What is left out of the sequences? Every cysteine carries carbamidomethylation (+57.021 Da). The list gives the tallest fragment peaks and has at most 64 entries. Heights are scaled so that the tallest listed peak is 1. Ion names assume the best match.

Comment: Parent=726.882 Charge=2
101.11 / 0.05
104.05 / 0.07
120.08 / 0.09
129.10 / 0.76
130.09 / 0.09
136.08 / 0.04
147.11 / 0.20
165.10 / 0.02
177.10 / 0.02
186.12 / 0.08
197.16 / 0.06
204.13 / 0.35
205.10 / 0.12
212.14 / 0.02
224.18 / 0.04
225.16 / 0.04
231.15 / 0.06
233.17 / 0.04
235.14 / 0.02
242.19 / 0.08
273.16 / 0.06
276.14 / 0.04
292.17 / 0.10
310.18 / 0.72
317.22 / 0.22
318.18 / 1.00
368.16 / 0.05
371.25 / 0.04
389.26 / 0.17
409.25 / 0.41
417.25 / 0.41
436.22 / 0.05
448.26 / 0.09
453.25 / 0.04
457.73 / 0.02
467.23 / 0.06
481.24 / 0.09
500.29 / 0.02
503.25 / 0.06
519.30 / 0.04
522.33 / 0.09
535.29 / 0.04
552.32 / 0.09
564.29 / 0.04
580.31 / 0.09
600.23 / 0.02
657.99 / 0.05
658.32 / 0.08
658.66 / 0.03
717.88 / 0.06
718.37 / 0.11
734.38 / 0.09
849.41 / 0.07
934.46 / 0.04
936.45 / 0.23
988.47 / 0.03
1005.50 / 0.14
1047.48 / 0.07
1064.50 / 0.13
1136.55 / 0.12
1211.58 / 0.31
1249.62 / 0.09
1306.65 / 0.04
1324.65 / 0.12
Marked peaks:
mz,ion
101.11,a1
104.05,imm. M
120.08,imm. F
129.10,y1-H2O
130.09,y1-NH3
147.11,y1
186.12,y2-H2O
204.13,y2
224.18,b2-H2O
225.16,b2-NH3
242.19,b2
276.14,FQ internal
317.22,y3
371.25,b3-H2O
389.26,b3
448.26,y4
500.29,b4-NH3
503.25,b9^2
519.30,y5
717.88,parent-H2O^2
718.37,parent-NH3^2
734.38,y7
849.41,y8
934.46,b8
936.45,y9
988.47,b9-NH3
1005.50,b9
1047.48,y10-NH3
1064.50,y10
1136.55,b10
1211.58,y11
1249.62,b11
1306.65,b12
1324.65,y12
Rank 1: KLFQSDTNAMLGK, almost certain, 99%
Formula: C63H105N17O20S
Bond coverage: 11 of 12
From protein: YEATS domain-containing protein 4 (YEATS4, O95619)
Position in protein: 119-131
Precursor neutral mass: 1451.749 Da
Order taken from the database: T7-N8

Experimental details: Sample origin: Homo sapiens. Conditions of this sample: material: glioblastoma cell line cells. Fragment ions were generated by HCD.